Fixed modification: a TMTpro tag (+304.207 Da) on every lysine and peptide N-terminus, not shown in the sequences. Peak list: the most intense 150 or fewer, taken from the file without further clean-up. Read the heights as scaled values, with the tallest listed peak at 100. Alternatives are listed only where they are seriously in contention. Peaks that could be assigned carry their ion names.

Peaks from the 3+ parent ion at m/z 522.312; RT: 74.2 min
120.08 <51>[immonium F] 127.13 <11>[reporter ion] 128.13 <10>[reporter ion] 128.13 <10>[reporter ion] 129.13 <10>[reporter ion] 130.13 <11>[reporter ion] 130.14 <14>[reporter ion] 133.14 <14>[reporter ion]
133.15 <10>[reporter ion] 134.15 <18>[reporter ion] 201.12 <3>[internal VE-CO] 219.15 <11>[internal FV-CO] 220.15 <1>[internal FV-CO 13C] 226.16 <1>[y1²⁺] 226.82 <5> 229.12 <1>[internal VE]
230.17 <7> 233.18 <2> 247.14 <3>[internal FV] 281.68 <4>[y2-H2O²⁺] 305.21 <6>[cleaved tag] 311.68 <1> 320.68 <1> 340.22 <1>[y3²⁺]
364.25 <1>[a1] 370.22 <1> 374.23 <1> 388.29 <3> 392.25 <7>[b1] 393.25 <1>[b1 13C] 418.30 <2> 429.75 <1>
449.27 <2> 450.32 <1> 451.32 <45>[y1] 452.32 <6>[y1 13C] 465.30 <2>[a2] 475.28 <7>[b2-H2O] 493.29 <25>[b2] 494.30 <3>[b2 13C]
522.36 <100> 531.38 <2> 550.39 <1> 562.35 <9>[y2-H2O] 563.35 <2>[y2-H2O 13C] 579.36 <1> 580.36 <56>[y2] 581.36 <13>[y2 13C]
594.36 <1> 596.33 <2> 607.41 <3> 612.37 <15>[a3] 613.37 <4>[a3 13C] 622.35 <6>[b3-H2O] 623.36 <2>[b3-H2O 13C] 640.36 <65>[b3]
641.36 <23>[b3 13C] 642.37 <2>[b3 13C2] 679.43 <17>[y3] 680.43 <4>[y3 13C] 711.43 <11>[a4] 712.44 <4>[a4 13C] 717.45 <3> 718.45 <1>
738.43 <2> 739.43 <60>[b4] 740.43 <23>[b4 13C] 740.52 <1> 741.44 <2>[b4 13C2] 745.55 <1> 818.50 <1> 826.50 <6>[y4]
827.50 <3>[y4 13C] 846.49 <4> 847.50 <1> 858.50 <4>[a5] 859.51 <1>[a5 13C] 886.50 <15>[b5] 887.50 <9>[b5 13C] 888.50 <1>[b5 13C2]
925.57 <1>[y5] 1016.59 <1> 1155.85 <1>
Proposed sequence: STFVFVEK (confidence 99%)
Modified residues: only the fixed ones | Chemical formula: C62[13C]14H119N11[15N]4O19 | Bond coverage: 7 of 7 | Protein match: EF-hand domain-containing protein (Bd2723, Q6MJP7) | Residues whose order the peaks leave open: none

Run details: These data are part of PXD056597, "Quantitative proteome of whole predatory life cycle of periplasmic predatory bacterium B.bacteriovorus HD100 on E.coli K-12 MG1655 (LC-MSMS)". Taxonomy: Bdellovibrio bacteriovorus HD100. Experimental condition: strain: HD100 and K-12 MG1655; material: cell pellet; genotype: wild type; medium: Ca/HEPES buffer. For digestion, trypsin was used. The instrument used was Orbitrap Fusion Lumos.